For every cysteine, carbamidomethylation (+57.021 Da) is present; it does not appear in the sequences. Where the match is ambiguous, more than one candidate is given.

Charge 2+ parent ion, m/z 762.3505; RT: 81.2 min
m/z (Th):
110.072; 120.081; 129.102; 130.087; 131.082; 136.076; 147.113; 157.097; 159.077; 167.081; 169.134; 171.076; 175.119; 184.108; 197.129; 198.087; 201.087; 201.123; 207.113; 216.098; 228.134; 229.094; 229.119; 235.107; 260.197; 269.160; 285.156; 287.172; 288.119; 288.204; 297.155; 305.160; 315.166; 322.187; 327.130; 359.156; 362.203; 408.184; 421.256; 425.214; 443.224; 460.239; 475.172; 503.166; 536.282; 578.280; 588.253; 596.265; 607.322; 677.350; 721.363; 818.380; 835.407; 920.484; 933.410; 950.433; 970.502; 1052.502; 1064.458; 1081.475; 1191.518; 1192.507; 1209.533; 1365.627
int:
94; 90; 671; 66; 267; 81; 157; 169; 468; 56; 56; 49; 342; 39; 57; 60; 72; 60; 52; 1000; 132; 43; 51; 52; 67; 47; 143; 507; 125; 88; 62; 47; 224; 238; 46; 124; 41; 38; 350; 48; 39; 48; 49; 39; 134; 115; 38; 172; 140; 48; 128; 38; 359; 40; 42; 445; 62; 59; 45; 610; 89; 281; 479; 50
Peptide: SAGVQMDNNADVFR, probability 0.99
Formula: C62H98N20O23S | Monoisotopic mass: 1522.6834 Da | Share of listed intensity explained: 79% | Cleavages seen: 12 of 13 | From protein: Vacuolar H ATPase (vha-20, Q9XTY9) | Position in protein: 167-180 | Species: Caenorhabditis elegans | Observed mass: 1522.686 Da | Stretches of unproven order: S1-A2
Explained peaks: [(175.119, "y1"), (322.187, "y2"), (421.256, "y3"), (536.282, "y4"), (607.322, "y5"), (721.363, "y6"), (835.407, "y7"), (950.433, "y8"), (1081.475, "y9"), (1209.533, "y10"), (1365.627, "y12"), (159.077, "b2"), (216.098, "b3"), (315.166, "b4"), (443.224, "b5"), (305.160, "y2-NH3"), (818.380, "y7-NH3"), (933.410, "y8-NH3"), (1191.518, "y10-H2O"), (1192.507, "y10-NH3"), (596.265, "y10-H2O^2"), (198.087, "b3-H2O"), (297.155, "b4-H2O"), (425.214, "b5-H2O"), (131.082, "a2"), (287.172, "a4"), (129.102, "internal GV-CO"), (157.097, "internal GV"), (228.134, "internal VQ"), (229.094, "internal NN"), (285.156, "internal GVQ"), (120.081, "immonium F")]

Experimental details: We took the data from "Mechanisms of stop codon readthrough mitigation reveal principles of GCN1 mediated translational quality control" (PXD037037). Organisms in this study: Caenorhabditis elegans and Homo sapiens. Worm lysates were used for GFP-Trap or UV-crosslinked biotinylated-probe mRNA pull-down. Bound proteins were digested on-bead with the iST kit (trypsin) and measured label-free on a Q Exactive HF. Proteins were subjected to digestion with trypsin. The mass spectrometer used was Q Exactive HF, with HCD as the fragmentation method.